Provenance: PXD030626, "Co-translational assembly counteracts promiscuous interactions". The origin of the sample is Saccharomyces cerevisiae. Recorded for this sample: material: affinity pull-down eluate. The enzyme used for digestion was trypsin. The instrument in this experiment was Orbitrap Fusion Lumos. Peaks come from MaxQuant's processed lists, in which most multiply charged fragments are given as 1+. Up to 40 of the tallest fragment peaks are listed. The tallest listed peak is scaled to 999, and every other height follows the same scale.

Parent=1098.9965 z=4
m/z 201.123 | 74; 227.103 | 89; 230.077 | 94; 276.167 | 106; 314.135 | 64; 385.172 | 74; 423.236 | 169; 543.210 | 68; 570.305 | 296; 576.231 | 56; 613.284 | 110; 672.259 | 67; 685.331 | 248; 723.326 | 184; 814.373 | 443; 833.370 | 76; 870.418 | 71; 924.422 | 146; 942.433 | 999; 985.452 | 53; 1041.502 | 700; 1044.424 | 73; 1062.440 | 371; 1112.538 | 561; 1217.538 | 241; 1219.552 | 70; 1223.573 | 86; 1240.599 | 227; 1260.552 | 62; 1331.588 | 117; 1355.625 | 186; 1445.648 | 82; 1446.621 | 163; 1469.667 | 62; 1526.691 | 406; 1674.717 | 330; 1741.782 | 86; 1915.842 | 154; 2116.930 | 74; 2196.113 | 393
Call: NDPESFDKEPTADLDISANGFTISSSQGNDQAVQEDFFTR - 99%
PTMs: none; Molecular formula: C187H278N50O73; Theoretical neutral mass: 4391.9578 Da; Matched intensity: 83%; Cleavages seen: 21 of 39; Source protein: Eukaryotic translation initiation factor 3 subunit C (NIP1, P32497); Protein's organism: Saccharomyces cerevisiae; Residues the ladder does not order: N1-D2, P3-S5, F6-E9, P10-T11, D13-D15, I16-G20, F21-I23, S26-Q27, T39-R40
Fragment assignments:
201.123,int(IS)
227.103,int(PE)
230.077,b2
276.167,y2
314.135,int(PES)
385.172,int(PTAD)
423.236,y3
543.210,b5
570.305,y4
576.231,int(PESFD)
613.284,int(PTADLD)
672.259,b6-H2O
685.331,y5
814.373,y6
924.422,y7-H2O
942.433,y7
1041.502,y8
1044.424,b9-H2O
1062.440,b9
1112.538,y9
1223.573,y10-NH3
1240.599,y10
1260.552,b11
1331.588,b12
1355.625,y11
1469.667,y12
1526.691,y13
1674.717,b15
1741.782,y15
1915.842,y17
2116.930,b20